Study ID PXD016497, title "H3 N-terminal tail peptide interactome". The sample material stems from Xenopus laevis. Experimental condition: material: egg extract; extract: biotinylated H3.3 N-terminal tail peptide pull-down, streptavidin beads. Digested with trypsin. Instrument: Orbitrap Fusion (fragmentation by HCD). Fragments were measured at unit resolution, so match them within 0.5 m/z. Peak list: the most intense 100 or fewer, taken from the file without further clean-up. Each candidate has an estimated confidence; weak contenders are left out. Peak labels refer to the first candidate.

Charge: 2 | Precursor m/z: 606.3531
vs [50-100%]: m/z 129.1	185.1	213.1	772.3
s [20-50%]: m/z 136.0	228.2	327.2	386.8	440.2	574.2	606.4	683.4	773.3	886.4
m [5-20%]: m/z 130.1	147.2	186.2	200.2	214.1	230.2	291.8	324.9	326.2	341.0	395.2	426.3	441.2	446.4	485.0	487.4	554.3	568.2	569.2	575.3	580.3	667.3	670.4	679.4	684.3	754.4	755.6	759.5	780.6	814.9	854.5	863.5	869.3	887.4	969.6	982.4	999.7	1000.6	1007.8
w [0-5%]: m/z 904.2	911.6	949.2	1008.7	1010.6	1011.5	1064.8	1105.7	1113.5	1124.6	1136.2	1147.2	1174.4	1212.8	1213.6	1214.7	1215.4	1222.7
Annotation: y5 (574.2), y7 (772.3), y7++ (386.8), y8 (886.4), b2 (213.1), b3 (326.2), b4 (440.2), y9-NH3 (982.4), a2 (185.1), y7 M+1 (773.3), y8 M+1 (887.4)
What it could be: {"VLLNPTKLQDA": 0.99}
Mods: none | Formula: C54H94N14O17 | Monoisotopic mass: 1210.6921 Da | Precursor mass error: -0.4 ppm | Bond coverage: 4 of 10 | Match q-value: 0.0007 | From protein: Anamorsin (ciapin1, Q4V7N8) | Location: 301-311